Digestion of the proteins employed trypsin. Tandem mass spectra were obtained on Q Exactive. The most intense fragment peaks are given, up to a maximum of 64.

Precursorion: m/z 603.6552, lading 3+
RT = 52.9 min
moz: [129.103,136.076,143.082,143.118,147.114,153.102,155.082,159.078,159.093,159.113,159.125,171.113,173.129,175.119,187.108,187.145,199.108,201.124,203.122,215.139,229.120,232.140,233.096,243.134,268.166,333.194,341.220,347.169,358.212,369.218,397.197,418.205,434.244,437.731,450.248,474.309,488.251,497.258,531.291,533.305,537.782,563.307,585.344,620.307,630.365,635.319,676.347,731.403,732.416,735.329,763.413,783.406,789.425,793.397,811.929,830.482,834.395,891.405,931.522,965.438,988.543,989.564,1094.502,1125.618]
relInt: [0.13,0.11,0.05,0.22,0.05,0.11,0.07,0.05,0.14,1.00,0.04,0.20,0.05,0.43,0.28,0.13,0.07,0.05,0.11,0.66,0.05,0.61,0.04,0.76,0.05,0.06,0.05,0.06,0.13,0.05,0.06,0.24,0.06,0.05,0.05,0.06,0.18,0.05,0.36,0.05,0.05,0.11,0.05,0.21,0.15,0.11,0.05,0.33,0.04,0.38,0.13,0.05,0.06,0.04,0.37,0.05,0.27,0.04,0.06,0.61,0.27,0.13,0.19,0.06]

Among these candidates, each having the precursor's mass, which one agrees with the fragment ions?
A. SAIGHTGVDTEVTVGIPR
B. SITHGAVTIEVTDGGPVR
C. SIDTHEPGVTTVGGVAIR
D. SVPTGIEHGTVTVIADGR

D
Matched b and y ions stand at 2 for A, 2 for B, 2 for C and 16 for D.

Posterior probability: 0.99
What each peak is:
* 143.118 = int(GI-CO)
* 159.078 = int(TG)
* 159.113 = a2
* 171.113 = int(GI)
* 173.129 = int(TV-CO)
* 175.119 = y1
* 187.108 = b2
* 199.108 = int(PT)
* 201.124 = int(TV)
* 215.139 = int(IE-CO)
* 232.140 = y2
* 243.134 = int(IE)
* 347.169 = y3
* 418.205 = y4
* 531.291 = y5
* 563.307 = y11^2
* 630.365 = y6
* 635.319 = int(PTGIEH)
* 731.403 = y7
* 763.413 = y15^2
* 789.425 = b16^2
* 811.929 = y16^2
* 830.482 = y8
* 931.522 = y9
* 988.543 = y10
* 1125.618 = y11